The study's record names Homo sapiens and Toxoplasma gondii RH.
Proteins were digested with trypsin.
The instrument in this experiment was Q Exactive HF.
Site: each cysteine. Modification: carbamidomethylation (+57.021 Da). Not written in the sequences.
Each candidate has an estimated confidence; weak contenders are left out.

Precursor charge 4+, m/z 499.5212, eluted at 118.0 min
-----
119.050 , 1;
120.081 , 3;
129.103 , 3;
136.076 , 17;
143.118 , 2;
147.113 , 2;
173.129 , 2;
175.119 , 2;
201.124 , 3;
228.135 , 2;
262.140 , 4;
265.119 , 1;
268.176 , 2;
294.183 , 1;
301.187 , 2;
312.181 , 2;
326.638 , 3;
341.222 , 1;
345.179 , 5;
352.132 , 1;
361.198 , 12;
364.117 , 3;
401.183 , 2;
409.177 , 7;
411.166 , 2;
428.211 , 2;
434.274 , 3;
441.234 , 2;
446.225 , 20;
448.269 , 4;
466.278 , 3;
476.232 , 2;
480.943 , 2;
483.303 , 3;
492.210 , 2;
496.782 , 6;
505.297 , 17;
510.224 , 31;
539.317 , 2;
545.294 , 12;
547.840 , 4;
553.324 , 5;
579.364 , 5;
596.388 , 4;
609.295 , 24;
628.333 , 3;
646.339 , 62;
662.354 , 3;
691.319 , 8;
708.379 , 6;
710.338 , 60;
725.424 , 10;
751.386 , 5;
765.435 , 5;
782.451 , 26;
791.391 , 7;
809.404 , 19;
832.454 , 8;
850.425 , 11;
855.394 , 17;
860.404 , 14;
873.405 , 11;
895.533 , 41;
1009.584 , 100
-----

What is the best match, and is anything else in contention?
1. KRPTLEGLNIYTVTM[+15.9949]DK (confidence 0.99)

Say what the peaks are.
129.103 y1-H2O
136.076 Y immonium
147.113 y1
173.129 int(TV-CO)
201.124 int(TV)
228.135 int(LN)
262.140 y2
265.119 int(YT)
268.176 b2-NH3
345.179 y3-CH4SO
364.117 int(TM[+15.9949]D)
409.177 y3
441.234 int(PTLE)
446.225 y4-CH4SO
448.269 b8(2+)
466.278 b4-NH3
483.303 b4
492.210 y4-H2O
496.782 b9-NH3(2+)
505.297 b9(2+)
510.224 y4
545.294 y5-CH4SO
553.324 b10-NH3(2+)
579.364 b5-NH3
596.388 b5
609.295 y5
646.339 y6-CH4SO
710.338 y6
725.424 b6
765.435 b7-NH3
782.451 b7
809.404 y7-CH4SO
855.394 y7-H2O
873.405 y7
895.533 b8
1009.584 b9